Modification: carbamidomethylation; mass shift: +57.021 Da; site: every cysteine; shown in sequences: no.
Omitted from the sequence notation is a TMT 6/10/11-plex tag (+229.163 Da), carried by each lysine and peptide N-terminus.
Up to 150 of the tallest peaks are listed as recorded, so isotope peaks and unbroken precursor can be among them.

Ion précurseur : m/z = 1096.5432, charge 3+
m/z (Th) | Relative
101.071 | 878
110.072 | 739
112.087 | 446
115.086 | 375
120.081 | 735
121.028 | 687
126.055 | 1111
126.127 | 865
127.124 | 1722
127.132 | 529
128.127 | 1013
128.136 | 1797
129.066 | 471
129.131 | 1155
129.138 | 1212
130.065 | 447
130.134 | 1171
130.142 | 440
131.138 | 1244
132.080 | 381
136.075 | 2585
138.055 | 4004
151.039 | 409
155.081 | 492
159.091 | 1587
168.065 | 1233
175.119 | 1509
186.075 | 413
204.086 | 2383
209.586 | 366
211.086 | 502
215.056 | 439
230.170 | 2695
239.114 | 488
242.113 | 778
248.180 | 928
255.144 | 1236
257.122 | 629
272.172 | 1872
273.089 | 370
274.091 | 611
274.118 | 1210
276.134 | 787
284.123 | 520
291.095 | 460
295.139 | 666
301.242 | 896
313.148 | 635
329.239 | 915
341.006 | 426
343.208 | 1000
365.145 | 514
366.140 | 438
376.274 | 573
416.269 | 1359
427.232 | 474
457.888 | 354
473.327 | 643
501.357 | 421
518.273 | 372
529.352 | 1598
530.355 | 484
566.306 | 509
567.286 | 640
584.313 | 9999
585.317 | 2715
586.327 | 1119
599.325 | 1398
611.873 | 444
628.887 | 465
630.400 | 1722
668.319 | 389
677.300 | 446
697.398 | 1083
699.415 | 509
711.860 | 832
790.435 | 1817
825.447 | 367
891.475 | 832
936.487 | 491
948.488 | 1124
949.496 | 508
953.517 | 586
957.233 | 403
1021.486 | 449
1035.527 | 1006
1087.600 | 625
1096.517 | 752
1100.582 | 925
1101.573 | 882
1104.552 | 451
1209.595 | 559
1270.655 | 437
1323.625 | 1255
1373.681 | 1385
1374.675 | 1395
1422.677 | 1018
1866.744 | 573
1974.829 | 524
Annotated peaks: 175.119 = y1; 272.172 = y2; 343.208 = y3; 584.313 = y6; 697.398 = y7; 329.239 = b1; 416.269 = b2; 529.352 = b3; 630.400 = b4; 790.435 = b5; 1209.595 = b10; 1323.625 = b11; 255.144 = y2-NH3; 566.306 = y6-H2O; 567.286 = y6-NH3; 1270.655 = y11-NH3; 301.242 = a1; 501.357 = a3; 155.081 = int. PG; 242.113 = int. PGS; 274.118 = int. SW; 313.148 = int. PGSA; 101.071 = Q immonium; 112.087 = R-NH3 immonium; 136.075 = Y immonium; 159.091 = W immonium; 230.170 = cleaved tag; 126.127 = tag reporter; 127.124 = tag reporter; 127.132 = tag reporter; 128.127 = tag reporter; 128.136 = tag reporter; 129.131 = tag reporter; 129.138 = tag reporter; 130.134 = tag reporter; 130.142 = tag reporter; 131.138 = tag reporter; 530.355 = b3 13C; 585.317 = y6 13C
Proposed peptide: VSITCSGSSTNVGNGYVSWYQLIPGSAPR picked at isotope +1, probability 90%
Chemical formula: C141[13C]4H225N38[15N]O46S
Explained intensity: 55%
Backbone bonds with an ion: 12 of 28
Neutral mass: 3286.608 Da (M+1 peak)
Residues the ladder does not order: S6-T10, V12-L22, P24-S26

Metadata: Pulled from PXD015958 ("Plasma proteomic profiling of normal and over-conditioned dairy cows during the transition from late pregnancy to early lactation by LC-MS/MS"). Species: Bos taurus. Sample details: strain: Holstein; material: blood plasma. For digestion, trypsin was used. MS/MS acquired on Q Exactive Plus.